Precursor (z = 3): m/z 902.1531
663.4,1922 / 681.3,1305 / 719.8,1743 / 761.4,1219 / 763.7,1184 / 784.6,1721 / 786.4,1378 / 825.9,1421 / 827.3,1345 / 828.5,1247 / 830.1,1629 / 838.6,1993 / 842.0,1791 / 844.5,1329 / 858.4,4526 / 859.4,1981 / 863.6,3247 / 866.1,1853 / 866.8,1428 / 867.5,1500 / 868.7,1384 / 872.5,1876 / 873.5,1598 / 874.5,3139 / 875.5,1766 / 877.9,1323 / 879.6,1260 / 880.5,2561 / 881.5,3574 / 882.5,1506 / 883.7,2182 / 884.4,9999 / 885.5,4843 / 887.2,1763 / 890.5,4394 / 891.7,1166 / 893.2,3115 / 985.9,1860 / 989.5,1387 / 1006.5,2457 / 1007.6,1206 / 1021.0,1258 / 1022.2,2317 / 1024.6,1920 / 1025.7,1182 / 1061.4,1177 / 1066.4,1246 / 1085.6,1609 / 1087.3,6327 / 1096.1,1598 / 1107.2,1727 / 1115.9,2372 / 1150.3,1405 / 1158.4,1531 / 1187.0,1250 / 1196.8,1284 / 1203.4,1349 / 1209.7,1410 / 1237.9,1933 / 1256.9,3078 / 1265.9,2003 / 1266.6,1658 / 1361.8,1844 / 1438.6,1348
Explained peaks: {"b12^2": 663.4, "b13^2": 719.8, "b14^2": 784.6, "y7": 881.5, "y7 M+1": 882.5, "y8": 1024.6, "y8 M+1": 1025.7, "y18^2": 1096.1, "y20^2": 1203.4, "b22-H2O^2": 1256.9, "b22^2": 1265.9, "y10": 1266.6}
Leading candidate: VISTITNNIQQIIEIE[Methyl]DTFETLR
Certainty: very low
Precursor neutral mass: 2703.437 Da

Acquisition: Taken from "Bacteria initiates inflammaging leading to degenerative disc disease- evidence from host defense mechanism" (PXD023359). Organism: Homo sapiens. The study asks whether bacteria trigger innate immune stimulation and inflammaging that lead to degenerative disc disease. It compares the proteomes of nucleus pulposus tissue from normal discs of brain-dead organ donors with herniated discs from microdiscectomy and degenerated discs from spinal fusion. Recorded for this sample: clinical group: herniated disc. The digesting enzyme was trypsin. Which instrument and fragmentation? LTQ Orbitrap Velos and CID. Fragments were measured at unit resolution, so match them within 0.5 m/z.